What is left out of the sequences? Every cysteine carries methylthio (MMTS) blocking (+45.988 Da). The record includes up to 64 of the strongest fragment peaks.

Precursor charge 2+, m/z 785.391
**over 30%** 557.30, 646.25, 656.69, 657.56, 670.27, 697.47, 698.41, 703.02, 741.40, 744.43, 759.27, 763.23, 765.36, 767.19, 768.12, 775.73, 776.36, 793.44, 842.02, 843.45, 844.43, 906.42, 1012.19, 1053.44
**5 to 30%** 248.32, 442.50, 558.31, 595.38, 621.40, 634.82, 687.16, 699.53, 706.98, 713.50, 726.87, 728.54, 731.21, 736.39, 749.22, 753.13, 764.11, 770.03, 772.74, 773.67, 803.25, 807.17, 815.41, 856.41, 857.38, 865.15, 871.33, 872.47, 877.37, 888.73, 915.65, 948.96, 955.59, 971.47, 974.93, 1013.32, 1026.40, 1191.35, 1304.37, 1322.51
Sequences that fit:
  ETASQM[+15.9949]IGDFLITK, very strong, 99%
Chemical formula: C68H112N16O24S; Monoisotopic mass: 1568.7756 Da; Explained intensity: 26%; Observed mass: 1568.767 Da
Peak labels:
* 248.32 = y2
* 621.40 = y5
* 634.82 = y11++
* 646.25 = b6-H2O
* 670.27 = y12++
* 736.39 = y6
* 759.27 = b7-H2O
* 776.36 = precursor-H2O++
* 793.44 = y7
* 906.42 = y8
* 1053.44 = y9
* 1191.35 = b11-H2O
* 1322.51 = b12

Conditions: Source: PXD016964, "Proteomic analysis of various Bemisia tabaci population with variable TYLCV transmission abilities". Derived from Bemisia tabaci. The sample: material: whole adult insects; medium: cotton seedlings. Peptides were produced with trypsin as the protease. MS/MS acquired on LTQ Orbitrap Velos. Low-resolution MS/MS; allow 0.5 m/z on fragment masses.